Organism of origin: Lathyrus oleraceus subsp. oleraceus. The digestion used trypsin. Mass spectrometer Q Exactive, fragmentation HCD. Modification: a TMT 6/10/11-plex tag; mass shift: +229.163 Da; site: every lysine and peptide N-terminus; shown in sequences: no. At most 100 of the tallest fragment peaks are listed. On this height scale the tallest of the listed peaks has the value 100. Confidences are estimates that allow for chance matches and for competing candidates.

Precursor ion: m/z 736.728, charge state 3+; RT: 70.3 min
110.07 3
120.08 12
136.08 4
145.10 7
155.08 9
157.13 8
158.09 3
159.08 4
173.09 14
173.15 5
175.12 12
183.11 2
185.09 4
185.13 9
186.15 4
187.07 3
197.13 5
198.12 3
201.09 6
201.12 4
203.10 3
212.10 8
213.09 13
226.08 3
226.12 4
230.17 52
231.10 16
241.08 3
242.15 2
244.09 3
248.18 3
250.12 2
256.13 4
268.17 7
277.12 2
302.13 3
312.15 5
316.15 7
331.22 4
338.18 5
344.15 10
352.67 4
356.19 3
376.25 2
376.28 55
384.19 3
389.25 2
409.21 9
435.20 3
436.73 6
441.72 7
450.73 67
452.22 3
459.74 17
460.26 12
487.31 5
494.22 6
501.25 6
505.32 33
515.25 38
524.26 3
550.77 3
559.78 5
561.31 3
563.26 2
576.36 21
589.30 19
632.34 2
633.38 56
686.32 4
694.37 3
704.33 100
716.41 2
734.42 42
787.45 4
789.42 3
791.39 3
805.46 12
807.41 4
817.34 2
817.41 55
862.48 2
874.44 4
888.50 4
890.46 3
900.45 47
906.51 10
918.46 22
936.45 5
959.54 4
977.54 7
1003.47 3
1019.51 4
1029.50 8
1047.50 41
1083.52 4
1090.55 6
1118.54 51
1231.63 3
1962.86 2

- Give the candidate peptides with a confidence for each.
  TEEDLTEAIATATGAEK - 99%

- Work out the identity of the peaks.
  y1+ at 376.28, y2+ at 505.32, y3+ at 576.36, y4+ at 633.38, y5+ at 734.42, y6+ at 805.46, y7+ at 906.51, y8+ at 977.54, b1+ at 331.22, b2+ at 460.26, b3+ at 589.30, b4+ at 704.33, b5+ at 817.41, b6+ at 918.46, b7+ at 1047.50, b8+ at 1118.54, b9+ at 1231.63, y2-H2O+ at 487.31, y5-H2O+ at 716.41, y6-H2O+ at 787.45, y7-H2O+ at 888.50, y8-H2O+ at 959.54, b4-H2O+ at 686.32, b6-H2O+ at 900.45, b7-H2O+ at 1029.50, a3+ at 561.31, a5+ at 789.42, a6+ at 890.46, a7+ at 1019.51, a8+ at 1090.55, int(AT-CO) at 145.10, int(AT-H2O) at 155.08, int(AI-CO) at 157.13, int(TG) at 159.08, int(AT) at 173.09, int(AI) at 185.13, int(EA) at 201.09, int(TE-CO) at 203.10, int(TE-H2O) at 213.09, int(TE) at 231.10, int(TEA) at 302.13, tag ion at 230.17